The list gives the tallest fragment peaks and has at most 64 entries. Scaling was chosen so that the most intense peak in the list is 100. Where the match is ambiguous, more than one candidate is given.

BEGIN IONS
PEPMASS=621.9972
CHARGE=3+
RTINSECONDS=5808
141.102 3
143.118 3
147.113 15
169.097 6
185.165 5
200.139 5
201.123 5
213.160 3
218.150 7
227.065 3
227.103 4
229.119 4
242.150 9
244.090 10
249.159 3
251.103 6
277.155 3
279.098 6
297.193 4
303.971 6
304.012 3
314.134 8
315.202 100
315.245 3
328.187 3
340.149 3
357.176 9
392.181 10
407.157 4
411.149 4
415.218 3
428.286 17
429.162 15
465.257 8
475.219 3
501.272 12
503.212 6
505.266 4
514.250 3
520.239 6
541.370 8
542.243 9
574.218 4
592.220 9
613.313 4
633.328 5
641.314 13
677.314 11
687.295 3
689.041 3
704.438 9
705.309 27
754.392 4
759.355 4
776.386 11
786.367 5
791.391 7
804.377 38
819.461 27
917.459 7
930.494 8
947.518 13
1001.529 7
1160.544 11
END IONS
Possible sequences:
* YPESDLVLQDYLIPAK | 0.99
Modifications: none; Cleavages seen: 11 of 15; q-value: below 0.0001; Source protein: Cholesterol side-chain cleavage enzyme, mitochondrial (CYP11A1, P00189); Protein positions: 396-411; Neutral mass: 1862.970 Da; Order not fixed by the main ion series: Y1-D5
Labelled peaks:
141.102	internal-PA-CO
147.113	y1+
169.097	internal-PA
185.165	internal-LV-CO
200.139	y2-H2O+
201.123	y2-NH3+
213.160	internal-LV
218.150	y2+
227.103	internal-PE
229.119	internal-DL
242.150	internal-LQ
244.090	internal-QD
249.159	internal-YL-CO
251.103	internal-DY-CO
277.155	internal-YL
279.098	internal-DY
297.193	y3-H2O+
314.134	internal-PES
315.202	y3+
328.187	internal-DLV
357.176	internal-LQD
392.181	internal-DYL
407.157	internal-QDY
415.218	internal-SDLV
428.286	y4+
429.162	internal-PESD
465.257	y8-H2O++
505.266	internal-DYLI
520.239	internal-LQDY
541.370	y5+
542.243	internal-PESDL
574.218	b5-H2O+
592.220	b5+
641.314	internal-PESDLV
677.314	a6+
687.295	b6-H2O+
704.438	y6+
705.309	b6+
776.386	a7+
786.367	b7-H2O+
804.377	b7+
819.461	y7+
917.459	b8+
930.494	y8-NH3+
947.518	y8+
1160.544	b10+

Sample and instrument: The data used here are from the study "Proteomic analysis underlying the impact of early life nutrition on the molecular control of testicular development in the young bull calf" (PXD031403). In terms of species, the sample is from Bos taurus. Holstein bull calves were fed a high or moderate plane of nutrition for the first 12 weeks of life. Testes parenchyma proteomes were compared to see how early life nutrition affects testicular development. The sample: material: testes parenchyma. Peptides were produced with trypsin as the protease. The peptide ions were fragmented by HCD; the mass spectrometer was Q Exactive.